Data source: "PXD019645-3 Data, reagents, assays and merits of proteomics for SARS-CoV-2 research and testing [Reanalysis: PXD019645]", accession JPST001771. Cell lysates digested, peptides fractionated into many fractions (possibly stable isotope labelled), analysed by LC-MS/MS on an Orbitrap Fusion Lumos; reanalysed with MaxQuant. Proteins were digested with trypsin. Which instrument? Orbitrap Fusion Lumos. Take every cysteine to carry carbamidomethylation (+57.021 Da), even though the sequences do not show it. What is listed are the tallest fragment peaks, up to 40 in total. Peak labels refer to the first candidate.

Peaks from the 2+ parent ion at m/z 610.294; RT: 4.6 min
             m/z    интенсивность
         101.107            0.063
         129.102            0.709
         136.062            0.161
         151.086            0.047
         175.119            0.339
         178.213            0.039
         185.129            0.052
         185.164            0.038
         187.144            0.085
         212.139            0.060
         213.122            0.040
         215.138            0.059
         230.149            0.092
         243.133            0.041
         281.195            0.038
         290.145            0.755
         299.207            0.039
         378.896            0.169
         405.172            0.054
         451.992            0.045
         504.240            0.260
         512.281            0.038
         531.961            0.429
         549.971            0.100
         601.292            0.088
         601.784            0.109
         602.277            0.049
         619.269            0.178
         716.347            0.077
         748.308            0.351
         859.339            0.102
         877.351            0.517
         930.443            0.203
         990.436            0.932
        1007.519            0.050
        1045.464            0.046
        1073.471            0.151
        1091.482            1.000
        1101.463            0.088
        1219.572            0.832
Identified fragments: 175.119 y1 +R; 290.145 y2 +D; 405.172 y3 +D; 504.240 y4 +V; 619.269 y5 +D; 748.308 y6 +E; 877.351 y7 +E; 990.436 y8 +L; 1091.482 y9 +T; 230.149 b2 +KT; 716.347 b6; 930.443 b8 +VD; 1045.464 b9 +D; 859.339 y7-H2O; 1073.471 y9-H2O; 212.139 b2-H2O; 213.122 b2-NH3; 101.107 a1; 601.292 precursor-H2O++; 601.784 precursor-NH3++; 1219.572 precursor; 187.144 int(TL-CO); 215.138 int(TL); 243.133 int(LE)
Peptide call: KTLEEDVDDR
Confidence: 99%
Modified residues: none
Elemental formula: C49H82N14O22
Intensity explained: 75%
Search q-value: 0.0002